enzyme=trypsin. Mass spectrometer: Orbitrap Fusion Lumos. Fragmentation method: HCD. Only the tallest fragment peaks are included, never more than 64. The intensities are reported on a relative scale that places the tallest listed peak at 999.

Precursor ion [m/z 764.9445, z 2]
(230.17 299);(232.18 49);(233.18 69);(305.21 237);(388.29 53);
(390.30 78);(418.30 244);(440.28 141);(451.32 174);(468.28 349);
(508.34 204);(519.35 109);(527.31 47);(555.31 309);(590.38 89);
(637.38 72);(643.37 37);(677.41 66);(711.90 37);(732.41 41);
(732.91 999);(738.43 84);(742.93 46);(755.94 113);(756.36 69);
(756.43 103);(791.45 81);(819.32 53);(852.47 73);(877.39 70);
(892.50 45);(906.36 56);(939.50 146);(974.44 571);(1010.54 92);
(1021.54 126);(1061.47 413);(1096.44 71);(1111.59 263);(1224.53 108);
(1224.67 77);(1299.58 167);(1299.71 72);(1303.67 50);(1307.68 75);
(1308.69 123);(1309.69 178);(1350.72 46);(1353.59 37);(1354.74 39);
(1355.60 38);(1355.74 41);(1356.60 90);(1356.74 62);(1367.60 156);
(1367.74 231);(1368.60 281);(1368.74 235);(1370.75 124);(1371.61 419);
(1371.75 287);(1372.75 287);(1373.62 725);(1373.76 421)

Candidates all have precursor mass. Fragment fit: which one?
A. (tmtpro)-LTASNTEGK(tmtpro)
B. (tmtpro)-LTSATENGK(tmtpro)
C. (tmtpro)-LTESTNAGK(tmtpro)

Select A ((tmtpro)-LTASNTEGK(tmtpro)). b and y ions matched in the spectrum: 15 for A, 9 for B and 7 for C.

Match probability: 0.99
Marked peaks: 305.21 whole tag | 390.30 a1 | 418.30 b1 | 451.32 y1 | 508.34 y2 | 519.35 b2 | 590.38 b3 | 637.38 y3 | 677.41 b4 | 738.43 y4 | 755.94 prec-H2O 2+ | 756.43 prec-NH3 2+ | 791.45 b5 | 852.47 y5 | 892.50 b6 | 939.50 y6 | 1010.54 y7 | 1021.54 b7 | 1111.59 y8